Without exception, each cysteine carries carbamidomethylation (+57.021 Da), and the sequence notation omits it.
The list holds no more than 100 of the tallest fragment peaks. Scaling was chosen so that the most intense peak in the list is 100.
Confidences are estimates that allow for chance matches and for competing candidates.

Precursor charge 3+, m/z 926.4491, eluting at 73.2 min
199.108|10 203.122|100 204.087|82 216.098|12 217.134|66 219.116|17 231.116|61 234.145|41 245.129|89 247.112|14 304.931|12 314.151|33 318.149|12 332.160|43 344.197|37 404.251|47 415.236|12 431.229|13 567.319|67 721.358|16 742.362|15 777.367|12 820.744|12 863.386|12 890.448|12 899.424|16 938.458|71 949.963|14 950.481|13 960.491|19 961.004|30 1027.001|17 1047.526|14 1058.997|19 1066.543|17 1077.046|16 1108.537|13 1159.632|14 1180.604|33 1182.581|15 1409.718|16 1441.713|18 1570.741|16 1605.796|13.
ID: VMSPFVAM[Oxidation]TNIENFNKGAQDYGLSK (0.99)
Modified residues: oxidation on M8; Calculated mass: 2776.3200 Da; Precursor error: +2.0 ppm; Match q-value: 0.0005; Taxon: Dreissena polymorpha
Interpreted peaks: 203.122 a2, 216.098 internal TN, 217.134 internal PF-CO, 231.116 b2, 234.145 y2, 245.129 internal PF, 314.151 internal SPF-H2O, 318.149 b3, 332.160 internal SPF, 344.197 internal PFV, 404.251 y4, 415.236 internal PFVA, 431.229 internal SPFV, 567.319 y5, 721.358 y13^2, 777.367 y14-NH3^2, 890.448 y16-H2O^2, 938.458 y9, 949.963 y17^2, 1027.001 y19-CH4SO^2, 1058.997 y19^2, 1066.543 y10, 1108.537 y20^2, 1180.604 y11, 1441.713 y13, 1570.741 y14

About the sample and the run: The sample comes from Dreissena polymorpha. Digestion protease: trypsin. Instrument for these spectra: Q Exactive HF.